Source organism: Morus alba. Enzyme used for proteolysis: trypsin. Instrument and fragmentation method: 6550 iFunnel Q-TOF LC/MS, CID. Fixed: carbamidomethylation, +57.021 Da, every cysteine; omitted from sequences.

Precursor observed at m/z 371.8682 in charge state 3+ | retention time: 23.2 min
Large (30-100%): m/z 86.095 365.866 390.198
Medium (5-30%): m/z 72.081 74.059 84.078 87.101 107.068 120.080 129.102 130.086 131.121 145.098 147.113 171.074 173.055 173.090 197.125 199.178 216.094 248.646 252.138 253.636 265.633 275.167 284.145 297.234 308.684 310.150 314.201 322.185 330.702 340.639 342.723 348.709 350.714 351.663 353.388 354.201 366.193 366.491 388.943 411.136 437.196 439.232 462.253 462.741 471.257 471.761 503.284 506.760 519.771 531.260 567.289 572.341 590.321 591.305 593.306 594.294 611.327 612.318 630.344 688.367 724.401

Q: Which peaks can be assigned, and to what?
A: 147.113 = y1+, 74.059 = y1++, 275.167 = y3+, 390.198 = y4+, 503.284 = y5+, 590.321 = y6+, 471.257 = y9++, 173.090 = b2+, 310.150 = b3+, 611.327 = b6+, 724.401 = b7+, 129.102 = y1-H2O+, 130.086 = y1-NH3+, 462.253 = y9-H2O++, 462.741 = y9-NH3++, 253.636 = b5-H2O++, 593.306 = b6-H2O+, 145.098 = a2+, 365.866 = prec-H2O+++, 366.193 = prec-NH3+++, 173.055 = internal DG, 322.185 = internal AHL, 439.232 = internal HLTS, 86.095 = L/I immonium

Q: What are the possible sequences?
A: TAHLTSLDGAK (0.99)